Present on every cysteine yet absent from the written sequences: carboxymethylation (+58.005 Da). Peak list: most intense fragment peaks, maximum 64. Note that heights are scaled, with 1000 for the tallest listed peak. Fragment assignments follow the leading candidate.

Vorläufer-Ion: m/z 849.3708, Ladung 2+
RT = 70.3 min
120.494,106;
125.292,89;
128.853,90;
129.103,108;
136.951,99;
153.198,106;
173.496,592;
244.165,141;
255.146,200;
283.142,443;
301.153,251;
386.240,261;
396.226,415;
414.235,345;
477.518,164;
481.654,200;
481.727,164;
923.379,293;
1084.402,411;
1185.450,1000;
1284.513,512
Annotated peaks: [(244.165, "y(2) +PK"), (923.379, "y(8)"), (1084.402, "y(9) +C"), (1185.450, "y(10) +T"), (1284.513, "y(11) +V"), (301.153, "b(4)"), (414.235, "b(5) +L"), (129.103, "y(1)-H2O"), (283.142, "b(4)-H2O"), (396.226, "b(5)-H2O"), (386.240, "a(5)")]
Best hit: GGSVLVTCSTSCDQPK (probable)
Modifications: only the fixed ones | Chemical formula: C67H112N18O29S2 | Theoretical neutral mass: 1696.7284 Da | Error: -0.8 ppm | Matched intensity: 70% | Bonds covered: 6 of 15 | From protein: Intercellular adhesion molecule 1 (ICAM1, P05362) | Location: 41-56 | Protein's organism: Homo sapiens | Measured neutral mass: 1696.727 Da | Order not shown by the fragments: G1-V4, S9-Q14, P15-K16

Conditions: The sample under study is from Homo sapiens. Conditions of this sample: material: immortalized podocytes, streptavidin pulldown; treatment: BioID bait Cdc42; genotype: wild type. For digestion, trypsin was used. Which instrument? Orbitrap Fusion.